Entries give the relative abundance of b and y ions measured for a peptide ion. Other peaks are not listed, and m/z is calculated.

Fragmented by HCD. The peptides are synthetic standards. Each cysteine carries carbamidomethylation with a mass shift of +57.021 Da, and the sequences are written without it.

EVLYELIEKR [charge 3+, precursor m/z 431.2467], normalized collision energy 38
mz[152.1106]=1 <y2^2>,
mz[175.1190]=66 <y1>,
mz[216.6319]=1 <y3^2>,
mz[229.1183]=15 <b2>,
mz[273.1739]=11 <y4^2>,
mz[303.2139]=100 <y2>,
mz[329.7159]=20 <y5^2>,
mz[394.2372]=8 <y6^2>,
mz[432.2565]=66 <y3>,
mz[475.7689]=14 <y7^2>,
mz[505.2657]=1 <b4>,
mz[532.3110]=1 <y8^2>,
mz[545.3406]=76 <y4>,
mz[658.4246]=94 <y5>,
mz[787.4672]=68 <y6>,
mz[950.5306]=19 <y7>,
mz[1063.6146]=1 <y8>

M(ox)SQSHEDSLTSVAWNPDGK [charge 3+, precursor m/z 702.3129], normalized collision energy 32
mz[147.1128]=12 <y1>,
mz[204.1343]=22 <y2>,
mz[235.0747]=5 <b2>,
mz[319.1612]=4 <y3>,
mz[363.1333]=3 <b3>,
mz[416.1505]=4 <b7^2>,
mz[416.2140]=100 <y4>,
mz[459.6665]=14 <b8^2>,
mz[516.2086]=10 <b9^2>,
mz[530.2569]=31 <y5>,
mz[566.7324]=8 <b10^2>,
mz[587.2242]=5 <b5>,
mz[716.3362]=44 <y6>,
mz[787.3734]=73 <y7>,
mz[831.2938]=12 <b7>,
mz[886.4418]=16 <y8>,
mz[918.3258]=29 <b8>,
mz[973.4738]=18 <y9>,
mz[1031.4098]=14 <b9>,
mz[1074.5215]=9 <y10>,
mz[1219.4895]=3 <b11>

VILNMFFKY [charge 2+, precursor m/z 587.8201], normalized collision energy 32
mz[182.0812]=10 <y1>,
mz[213.1598]=74 <b2>,
mz[310.1761]=44 <y2>,
mz[326.2438]=5 <b3>,
mz[440.2867]=4 <b4>,
mz[457.2445]=31 <y3>,
mz[571.3272]=3 <b5>,
mz[604.3130]=22 <y4>,
mz[718.3956]=1 <b6>,
mz[735.3535]=19 <y5>,
mz[849.3964]=36 <y6>,
mz[962.4804]=100 <y7>,
mz[1075.5645]=17 <y8>